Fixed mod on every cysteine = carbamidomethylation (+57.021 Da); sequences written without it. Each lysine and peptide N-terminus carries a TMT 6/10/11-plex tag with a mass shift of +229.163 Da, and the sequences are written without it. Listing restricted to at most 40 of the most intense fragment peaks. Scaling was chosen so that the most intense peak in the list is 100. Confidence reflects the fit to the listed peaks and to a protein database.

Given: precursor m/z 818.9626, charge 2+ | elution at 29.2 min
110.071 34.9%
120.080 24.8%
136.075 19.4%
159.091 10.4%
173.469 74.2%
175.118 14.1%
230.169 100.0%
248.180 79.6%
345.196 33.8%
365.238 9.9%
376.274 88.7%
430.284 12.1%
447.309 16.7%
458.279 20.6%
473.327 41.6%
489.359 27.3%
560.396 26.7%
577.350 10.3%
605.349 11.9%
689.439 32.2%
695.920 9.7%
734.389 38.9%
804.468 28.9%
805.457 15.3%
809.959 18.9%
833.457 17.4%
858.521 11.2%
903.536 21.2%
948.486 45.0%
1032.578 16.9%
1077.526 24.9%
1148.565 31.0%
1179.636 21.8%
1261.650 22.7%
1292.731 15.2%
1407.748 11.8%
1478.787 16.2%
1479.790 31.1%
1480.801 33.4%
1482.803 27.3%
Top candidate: N(deam)LFEVDEAIK
Match probability: 0.99
Modifications: deamidation on N1
Formula: C69[13C]8H123N13[15N]2O23
Precursor error: -1.2 ppm
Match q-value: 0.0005
Source protein: Ketol-acid reductoisomerase, mitochondrial (CTHT_0051680, G0SDG3)
Position in protein: 136-145
Stretches of unproven order: none
Fragment ions: {"376.27": "y1", "489.36": "y2", "560.40": "y3", "689.44": "y4", "804.47": "y5", "903.54": "y6", "1032.58": "y7", "1179.64": "y8", "1292.73": "y9", "345.20": "b1", "458.28": "b2", "605.35": "b3", "734.39": "b4", "833.46": "b5", "948.49": "b6", "1077.53": "b7", "1148.57": "b8", "1261.65": "b9", "430.28": "a2", "577.35": "a3", "809.96": "parent-H2O++", "120.08": "immonium F", "230.17": "tag ion"}

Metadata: The material is from Thermochaetoides thermophila. The sample: strain: CGMCC 3.17990; material: mycelium; medium: CCM medium; time: 3 days growth; temperature: 30, 50 and 55 °C mixed in one TMT set; fraction: 6. Proteins were subjected to digestion with trypsin. Fragment spectra were generated by HCD and measured on Q Exactive Plus.